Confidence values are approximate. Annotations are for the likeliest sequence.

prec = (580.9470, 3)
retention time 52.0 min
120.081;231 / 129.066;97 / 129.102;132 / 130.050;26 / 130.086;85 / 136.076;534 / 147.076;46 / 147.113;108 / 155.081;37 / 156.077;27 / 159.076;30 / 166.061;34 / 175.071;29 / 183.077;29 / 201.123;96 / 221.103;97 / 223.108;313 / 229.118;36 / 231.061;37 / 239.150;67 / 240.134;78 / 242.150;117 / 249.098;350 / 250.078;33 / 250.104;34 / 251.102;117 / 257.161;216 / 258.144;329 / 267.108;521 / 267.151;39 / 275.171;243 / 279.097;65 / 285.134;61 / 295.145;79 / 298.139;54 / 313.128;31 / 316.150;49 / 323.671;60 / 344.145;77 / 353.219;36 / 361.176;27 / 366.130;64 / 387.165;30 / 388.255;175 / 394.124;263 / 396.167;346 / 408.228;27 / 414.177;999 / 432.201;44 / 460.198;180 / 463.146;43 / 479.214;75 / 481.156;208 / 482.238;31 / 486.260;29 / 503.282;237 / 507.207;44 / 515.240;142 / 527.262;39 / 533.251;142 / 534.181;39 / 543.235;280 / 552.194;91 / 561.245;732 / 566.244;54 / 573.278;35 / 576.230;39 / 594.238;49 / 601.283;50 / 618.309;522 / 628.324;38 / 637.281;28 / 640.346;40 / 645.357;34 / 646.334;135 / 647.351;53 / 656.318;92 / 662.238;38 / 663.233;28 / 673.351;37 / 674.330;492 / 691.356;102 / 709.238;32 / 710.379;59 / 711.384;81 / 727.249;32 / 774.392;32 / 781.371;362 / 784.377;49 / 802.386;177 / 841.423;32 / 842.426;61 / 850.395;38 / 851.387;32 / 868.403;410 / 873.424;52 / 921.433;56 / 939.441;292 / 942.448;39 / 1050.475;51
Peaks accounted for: {"imm. F": 120.081, "y1-H2O": 129.102, "y1-NH3": 130.086, "imm. Y": 136.076, "y1": 147.113, "internal AS": 159.076, "internal DI-CO": 201.123, "internal SY-CO": 223.108, "internal DI": 229.118, "internal DD": 231.061, "internal LQ": 242.150, "b2-H2O": 249.098, "internal SY": 251.102, "y2-H2O": 257.161, "y2-NH3": 258.144, "b2": 267.108, "internal FF-CO": 267.151, "y2": 275.171, "internal YD": 279.097, "internal HF": 285.134, "internal FF": 295.145, "internal DDI": 344.145, "internal SYD": 366.130, "y3": 388.255, "internal YDD": 394.124, "b3-H2O": 396.167, "internal FFL": 408.228, "b3": 414.177, "internal HFF": 432.201, "internal SYDD": 481.156, "y4-NH3": 486.260, "y4": 503.282, "internal YDDI": 507.207, "a4": 533.251, "b4-H2O": 543.235, "b4": 561.245, "y5-NH3": 601.283, "y5": 618.309, "a5": 646.334, "b5-H2O": 656.318, "b5": 674.330, "a6": 774.392, "y6": 781.371, "b6-H2O": 784.377, "b6": 802.386, "y7-H2O": 850.395, "y7": 868.403, "b7": 873.424, "y8-H2O": 921.433, "y8": 939.441, "b8-H2O": 942.448, "y9-NH3": 1050.475}
Sequences that fit: {"EHFFLQASYDDIQK": "firm, 99%"}
Calculated mass: 1739.8155 Da; Precursor mass error: +2.1 ppm; Intensity explained: 81%; Cleavages seen: 12 of 13; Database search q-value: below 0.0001; From protein: Inactive ribonuclease-like protein 9 (JEQ12_017984, A0A836D054); Position in protein: 389-402; Organism: Ovis aries; Observed mass: 1739.819 Da; Order not shown by the fragments: E1-H2

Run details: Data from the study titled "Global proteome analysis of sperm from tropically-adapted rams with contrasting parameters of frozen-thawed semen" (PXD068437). This one is from Ovis aries. Sample details: strain: hair sheep. Cleaved with trypsin. The mass spectrometer used for acquisition was Q Exactive Plus.